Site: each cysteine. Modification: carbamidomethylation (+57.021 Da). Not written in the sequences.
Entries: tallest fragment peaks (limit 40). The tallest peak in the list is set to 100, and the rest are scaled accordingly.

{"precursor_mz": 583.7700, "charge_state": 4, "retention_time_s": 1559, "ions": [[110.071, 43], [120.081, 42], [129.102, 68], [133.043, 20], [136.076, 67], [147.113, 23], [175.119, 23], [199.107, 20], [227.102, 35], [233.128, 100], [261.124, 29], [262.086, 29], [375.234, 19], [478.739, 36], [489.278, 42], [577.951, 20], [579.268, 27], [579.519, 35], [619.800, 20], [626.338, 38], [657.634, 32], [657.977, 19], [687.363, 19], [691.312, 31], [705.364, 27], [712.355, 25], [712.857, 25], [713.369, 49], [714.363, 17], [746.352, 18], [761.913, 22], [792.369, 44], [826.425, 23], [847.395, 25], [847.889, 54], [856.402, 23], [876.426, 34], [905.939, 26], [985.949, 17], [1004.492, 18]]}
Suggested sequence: PYTCVQCGKSFQYSHNLSR 99%
Modifications: only the fixed ones
Formula: C100H150N30O31S2
Monoisotopic mass: 2331.0525 Da
Mass error: -0.7 ppm
Explained intensity: 73%
Cleavages seen: 14 of 18
Neutral mass: 2331.051 Da
Order not shown by the fragments: P1-Y2, G8-K9, S10-F11, L17-S18
Annotated peaks: 233.128 is a2; 136.076 is Y immonium; 847.889 is y14-NH3^2; 713.369 is y6; 792.369 is y13^2; 110.071 is H immonium; 489.278 is y4; 120.081 is F immonium; 626.338 is y5; 579.519 is precursor-NH3^4; 876.426 is y7; 657.634 is y16^3; 691.312 is y17^3; 262.086 is internal-TC; 261.124 is b2; 579.268 is precursor-H2O^4; 905.939 is y15^2; 712.857 is y12^2 M+1; 847.395 is y14-H2O^2; 712.355 is y12^2; 856.402 is y14^2; 175.119 is y1; 619.800 is y10^2; 133.043 is C(cam) immonium; 375.234 is y3; 1004.492 is y8; 985.949 is y16^2

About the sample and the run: Experimental condition: run type: standard. Fragmentation | HCD. These are synthetic peptides, not a digest.